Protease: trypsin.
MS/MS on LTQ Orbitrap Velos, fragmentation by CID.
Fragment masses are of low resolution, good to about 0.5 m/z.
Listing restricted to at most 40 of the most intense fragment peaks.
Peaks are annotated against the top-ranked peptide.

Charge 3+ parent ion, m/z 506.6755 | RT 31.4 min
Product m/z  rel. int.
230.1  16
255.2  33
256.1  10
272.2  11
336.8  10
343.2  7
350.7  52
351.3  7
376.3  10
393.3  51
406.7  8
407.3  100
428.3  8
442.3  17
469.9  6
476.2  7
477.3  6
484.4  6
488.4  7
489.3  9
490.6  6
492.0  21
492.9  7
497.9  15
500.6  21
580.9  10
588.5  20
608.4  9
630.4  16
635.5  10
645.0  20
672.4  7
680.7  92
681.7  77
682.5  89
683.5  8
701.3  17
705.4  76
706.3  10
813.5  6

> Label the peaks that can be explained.
376.3 [y1 +K(+229.16)] | 608.4 [y3 +TM] | 705.4 [y4 +P] | 588.5 [y6²⁺ +K(+229.16)I] | 343.2 [b1 +(+229.16)-I] | 350.7 [b2²⁺ +K(+229.16)] | 813.5 [b3 +I] | 407.3 [b3²⁺] | 489.3 [y2-H2O] | 682.5 [b2-H2O] | 672.4 [a2] | 500.6 [precursor-H2O³⁺] | 706.3 [y4+i]

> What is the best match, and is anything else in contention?
(+229.16)-IK(+229.16)IPTMK(+229.16) - near certain, 98%

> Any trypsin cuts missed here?
The count is 1, after K2.